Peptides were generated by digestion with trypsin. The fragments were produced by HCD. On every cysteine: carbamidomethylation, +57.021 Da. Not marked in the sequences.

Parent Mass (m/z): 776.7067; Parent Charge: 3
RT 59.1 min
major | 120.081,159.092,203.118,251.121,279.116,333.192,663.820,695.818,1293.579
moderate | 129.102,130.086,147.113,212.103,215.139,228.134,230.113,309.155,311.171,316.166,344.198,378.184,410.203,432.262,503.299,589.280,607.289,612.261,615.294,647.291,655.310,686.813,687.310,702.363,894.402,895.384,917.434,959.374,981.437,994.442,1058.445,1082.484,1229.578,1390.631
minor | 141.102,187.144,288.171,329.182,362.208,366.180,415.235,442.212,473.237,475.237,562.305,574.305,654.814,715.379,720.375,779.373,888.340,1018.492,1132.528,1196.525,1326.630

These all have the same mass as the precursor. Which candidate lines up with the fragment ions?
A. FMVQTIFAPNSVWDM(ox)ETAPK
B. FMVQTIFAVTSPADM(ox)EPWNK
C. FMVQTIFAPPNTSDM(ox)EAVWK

Candidate C.

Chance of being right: 99%
Annotation: 695.818 y12²⁺, 333.192 y2, 663.820 y12-CH4SO²⁺, 120.081 immonium F, 279.116 b2, 251.121 a2, 159.092 immonium W, 1293.579 y11, 147.113 y1, 212.103 int PN, 309.155 int PPN, 687.310 y12-NH3²⁺, 1229.578 y11-CH4SO, 311.171 int VQT-H2O, 686.813 y12-H2O²⁺, 981.437 y8, 702.363 b6-H2O, 612.261 int PPNTSD, 228.134 int VQ, 1390.631 y12, 129.102 y1-H2O, 410.203 int PPNT, 647.291 y11²⁺, 589.280 b5-H2O, 432.262 y3, 130.086 y1-NH3, 917.434 y8-CH4SO, 1082.484 y9, 230.113 int QT, 503.299 y4, 215.139 int TI, 607.289 b5, 378.184 b3, 615.294 y11-CH4SO²⁺, 316.166 y2-NH3, 894.402 y7, 344.198 int TIF-H2O, 1326.630 y12-CH4SO, 779.373 y6, 1196.525 y10, 415.235 y3-NH3, 187.144 int TI-CO, 1132.528 y10-CH4SO, 362.208 int TIF, 715.379 y6-CH4SO, 329.182 int VQT, 720.375 b6